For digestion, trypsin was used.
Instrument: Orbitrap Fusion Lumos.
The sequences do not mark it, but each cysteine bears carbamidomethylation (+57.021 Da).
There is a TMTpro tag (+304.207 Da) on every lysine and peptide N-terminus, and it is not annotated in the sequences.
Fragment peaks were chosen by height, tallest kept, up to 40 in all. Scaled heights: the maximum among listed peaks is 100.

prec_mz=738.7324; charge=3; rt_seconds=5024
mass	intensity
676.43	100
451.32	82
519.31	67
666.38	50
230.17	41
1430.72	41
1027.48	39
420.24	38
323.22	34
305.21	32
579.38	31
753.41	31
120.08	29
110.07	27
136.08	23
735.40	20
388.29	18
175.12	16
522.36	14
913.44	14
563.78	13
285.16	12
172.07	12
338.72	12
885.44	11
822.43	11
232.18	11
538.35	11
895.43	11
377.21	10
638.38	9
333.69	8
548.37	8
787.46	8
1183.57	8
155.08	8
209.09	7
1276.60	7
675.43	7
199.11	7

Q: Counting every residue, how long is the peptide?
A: The peptide has 15 residues.

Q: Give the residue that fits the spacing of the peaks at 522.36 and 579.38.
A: The residue mass of glycine (G) is 57.02, which matches the gap of 57.02.

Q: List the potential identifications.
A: DVFSCNVGNLQPGAK
Confidence: firm, 99%
Alternatives: none found

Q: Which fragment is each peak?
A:
| m/z | ion |
|---|---|
| 120.08 | F immonium |
| 155.08 | PG internal |
| 172.07 | GN internal |
| 285.16 | GNL internal |
| 305.21 | tag ion |
| 338.72 | y4^2+ |
| 420.24 | b1 |
| 451.32 | y1 |
| 519.31 | b2 |
| 522.36 | y2 |
| 579.38 | y3 |
| 638.38 | a3 |
| 666.38 | b3 |
| 676.43 | y4 |
| 735.40 | b4-18 |
| 753.41 | b4 |
| 787.46 | y5-17 |
| 885.44 | a5 |
| 895.43 | b5-18 |
| 913.44 | b5 |
| 1027.48 | b6 |
| 1183.57 | b8 |